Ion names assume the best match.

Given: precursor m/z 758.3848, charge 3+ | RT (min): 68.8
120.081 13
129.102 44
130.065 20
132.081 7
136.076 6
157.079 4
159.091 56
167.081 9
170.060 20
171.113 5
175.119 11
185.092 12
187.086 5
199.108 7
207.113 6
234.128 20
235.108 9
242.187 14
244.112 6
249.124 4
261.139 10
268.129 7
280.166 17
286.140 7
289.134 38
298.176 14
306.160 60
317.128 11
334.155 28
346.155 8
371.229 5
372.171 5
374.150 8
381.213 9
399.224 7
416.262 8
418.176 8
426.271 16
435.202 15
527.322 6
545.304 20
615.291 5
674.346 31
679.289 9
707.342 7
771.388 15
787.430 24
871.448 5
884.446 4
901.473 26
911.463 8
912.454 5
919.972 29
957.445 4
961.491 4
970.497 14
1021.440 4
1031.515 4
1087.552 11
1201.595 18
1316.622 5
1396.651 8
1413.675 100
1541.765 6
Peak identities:
| m/z | ion |
|---|---|
| 1413.675 | y11 |
| 306.160 | a2 |
| 159.091 | imm. W |
| 674.346 | y5 |
| 919.972 | y15^2+ |
| 334.155 | b2 |
| 901.473 | y7 |
| 787.430 | y6 |
| 545.304 | y4 |
| 1201.595 | y9 |
| 280.166 | internal-PSL-H2O |
| 426.271 | internal-PSLK |
| 435.202 | b3 |
| 771.388 | y12^2+ |
| 242.187 | internal-LK |
| 970.497 | y16^2+ |
| 298.176 | internal-PSL |
| 120.081 | imm. F |
| 185.092 | internal-PS |
| 175.119 | y1 |
| 1087.552 | y8 |
| 167.081 | internal-PS-H2O |
| 1396.651 | y11-NH3 |
| 416.262 | y3 |
| 911.463 | y15-NH3^2+ |
| 199.108 | internal-TP |
| 399.224 | internal-TPSL |
| 707.342 | y11^2+ |
| 268.129 | internal-TPS-H2O |
| 286.140 | internal-TPS |
| 1541.765 | y12 |
| 1316.622 | y10 |
| 171.113 | internal-TP-CO |
| 871.448 | y14^2+ |
| 249.124 | internal-FT |
| 884.446 | y7-NH3 |
| 961.491 | y16-H2O^2+ |
Putative peptide: WFTPSLKPDNWNLEEQLR (prob. 99%)
Monoisotopic mass: 2272.1277 Da
Cleavages seen: 14 of 17
Precursor neutral mass: 2272.133 Da
Residues the ladder does not order: W1-F2, S5-L6, Q16-L17

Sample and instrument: Digestion was done with trypsin. Setup: Orbitrap Exploris 480, HCD.